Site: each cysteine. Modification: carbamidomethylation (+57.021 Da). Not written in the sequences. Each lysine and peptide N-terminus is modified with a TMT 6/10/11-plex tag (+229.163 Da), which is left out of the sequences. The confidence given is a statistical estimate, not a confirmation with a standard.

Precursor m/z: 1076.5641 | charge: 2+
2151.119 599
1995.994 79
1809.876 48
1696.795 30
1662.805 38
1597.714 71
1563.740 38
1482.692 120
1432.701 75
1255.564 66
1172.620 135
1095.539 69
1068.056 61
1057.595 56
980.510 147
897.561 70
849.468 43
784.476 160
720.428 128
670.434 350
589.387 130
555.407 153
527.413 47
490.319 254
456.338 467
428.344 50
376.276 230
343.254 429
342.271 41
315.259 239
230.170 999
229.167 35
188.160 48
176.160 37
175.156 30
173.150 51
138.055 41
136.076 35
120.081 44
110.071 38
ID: ILVDNLCDMEMVNK
ID confidence: 0.99
Molecular formula: C86[13C]8H160N20[15N]2O28S3
Monoisotopic mass: 2151.1144 Da
Error: -0.3 ppm
Matched intensity: 81%
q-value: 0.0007
From protein: Protein phosphatase 1 regulatory subunit 12A (PPP1R12A, O14974)
Position in protein: 250-263
Neutral mass: 2151.114 Da
Identified fragments: 230.170 [whole tag]; 456.338 [b2]; 343.254 [b1]; 670.434 [b4]; 490.319 [y2]; 315.259 [a1]; 376.276 [y1]; 784.476 [b5]; 555.407 [b3]; 980.510 [y6]; 1172.620 [b8]; 589.387 [y3]; 720.428 [y4]; 1482.692 [y10]; 1432.701 [b10]; 1597.714 [y11]; 897.561 [b6]; 1095.539 [y7]; 1255.564 [y8]; 1068.056 [p-NH3 2+]; 1057.595 [b7]; 428.344 [a2]; 1809.876 [y13]; 527.413 [a3]; 849.468 [y5]; 1563.740 [b11]; 1662.805 [b12]; 1696.795 [y12]

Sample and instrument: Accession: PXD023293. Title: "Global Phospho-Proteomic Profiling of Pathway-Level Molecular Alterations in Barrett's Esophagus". organism=Homo sapiens. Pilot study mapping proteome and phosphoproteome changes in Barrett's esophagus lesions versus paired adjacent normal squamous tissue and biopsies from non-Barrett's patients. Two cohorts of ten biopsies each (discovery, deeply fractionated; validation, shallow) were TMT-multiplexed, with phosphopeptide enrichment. Sample details: material: esophageal biopsy; multiplexed: Barrett's esophagus, paired adjacent normal and non-Barrett's control biopsies. Digestion enzyme: trypsin. Which instrument? Q Exactive HF-X. Fragment peaks have been charge-reduced to 1+ wherever their charge could be determined.